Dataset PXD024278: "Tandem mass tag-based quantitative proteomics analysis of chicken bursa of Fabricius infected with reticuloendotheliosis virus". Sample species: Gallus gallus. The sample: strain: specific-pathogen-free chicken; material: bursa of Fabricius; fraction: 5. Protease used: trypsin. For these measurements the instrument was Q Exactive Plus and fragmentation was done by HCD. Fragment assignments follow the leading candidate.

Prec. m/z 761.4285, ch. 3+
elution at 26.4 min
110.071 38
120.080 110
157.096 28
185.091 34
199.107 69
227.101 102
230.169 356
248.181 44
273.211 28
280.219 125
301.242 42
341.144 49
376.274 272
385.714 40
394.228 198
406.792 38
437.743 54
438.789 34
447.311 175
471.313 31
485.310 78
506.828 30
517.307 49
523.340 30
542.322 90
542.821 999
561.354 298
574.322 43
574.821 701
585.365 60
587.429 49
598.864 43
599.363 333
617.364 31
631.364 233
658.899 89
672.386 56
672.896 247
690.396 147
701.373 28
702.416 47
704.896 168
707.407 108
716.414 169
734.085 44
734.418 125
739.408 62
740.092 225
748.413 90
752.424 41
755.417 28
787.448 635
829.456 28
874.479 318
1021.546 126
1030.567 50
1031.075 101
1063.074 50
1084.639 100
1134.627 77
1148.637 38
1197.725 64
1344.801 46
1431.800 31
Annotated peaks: immonium F 120.080; SP-28 internal 157.096; SP internal 185.091; PE-28 internal 199.107; PE internal 227.101; tag ion 230.169; PEN internal 341.144; y1 376.274; y5-17^2 385.714; y5^2 394.228; y6^2 437.743; y2 447.311; b5^2 517.307; y3 561.354; b6^2 574.821; b1 587.429; b7^2 631.364; y4-18 672.386; y4 690.396; b8^2 704.896; b9-18^2 739.408; parent-64^3 740.092; b9^2 748.413; parent-18^3 755.417; y5 787.448; y6 874.479; y7 1021.546; b6-64 1084.639; y8 1134.627; b6 1148.637; b7-64 1197.725
Suggested sequence: [+229.1629]-K[+229.1629]M[+15.9949]GLEDLFSPENAK[+229.1629], 99%
Elemental formula: C93[13C]12H171N20[15N]3O30S | Calculated monoisotopic mass: 2281.2597 Da | Error: +1.8 ppm | Intensity explained: 60% | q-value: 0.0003 | Observed mass: 2281.264 Da | Stretches of unproven order: M2-E5